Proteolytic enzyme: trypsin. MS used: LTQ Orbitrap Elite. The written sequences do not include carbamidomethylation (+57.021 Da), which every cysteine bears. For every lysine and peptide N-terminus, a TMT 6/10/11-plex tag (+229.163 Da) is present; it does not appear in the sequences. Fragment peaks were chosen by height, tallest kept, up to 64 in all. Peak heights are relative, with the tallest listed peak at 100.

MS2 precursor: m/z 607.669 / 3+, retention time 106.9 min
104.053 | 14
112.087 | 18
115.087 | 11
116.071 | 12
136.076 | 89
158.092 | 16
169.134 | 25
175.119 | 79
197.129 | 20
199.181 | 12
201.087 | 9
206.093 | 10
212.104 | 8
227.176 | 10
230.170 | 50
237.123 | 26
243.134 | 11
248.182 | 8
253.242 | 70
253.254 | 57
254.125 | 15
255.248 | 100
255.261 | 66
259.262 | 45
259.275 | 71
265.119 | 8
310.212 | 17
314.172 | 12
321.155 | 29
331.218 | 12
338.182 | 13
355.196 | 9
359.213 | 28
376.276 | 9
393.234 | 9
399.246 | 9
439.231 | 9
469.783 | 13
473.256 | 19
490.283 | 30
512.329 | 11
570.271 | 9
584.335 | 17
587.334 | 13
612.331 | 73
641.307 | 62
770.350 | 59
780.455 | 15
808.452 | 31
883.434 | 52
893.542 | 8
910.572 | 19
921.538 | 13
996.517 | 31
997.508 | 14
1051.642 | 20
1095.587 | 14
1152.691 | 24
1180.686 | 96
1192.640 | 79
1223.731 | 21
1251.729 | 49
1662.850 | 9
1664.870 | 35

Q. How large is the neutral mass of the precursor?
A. Neutral mass = 3 × (m/z − 1.00728) = 1819.985 Da.

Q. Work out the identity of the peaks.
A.
175.119: y1
338.182: y2
439.231: y3
570.271: y4
641.307: y5
321.155: y5 2+
770.350: y6
883.434: y7
996.517: y8
1095.587: y9
1192.640: y10
359.213: b1
473.256: b2
469.783: b6 2+
1051.642: b7
1180.686: b8
1251.729: b9
158.092: y1-NH3
612.331: b3-NH3
355.196: b4-NH3 2+
808.452: b5-NH3
921.538: b6-NH3
331.218: a1
1152.691: a8
1223.731: a9
169.134: int. PV-CO
197.129: int. PV
199.181: int. LI-CO
201.087: int. EA
227.176: int. LI
237.123: int. TY-CO
243.134: int. IE
265.119: int. TY
310.212: int. PVL
314.172: int. IEA
104.053: imm. M
112.087: imm. R-NH3
136.076: imm. Y
230.170: tag ion

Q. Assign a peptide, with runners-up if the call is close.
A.
1. ENRPVLIEAMTYR: 0.99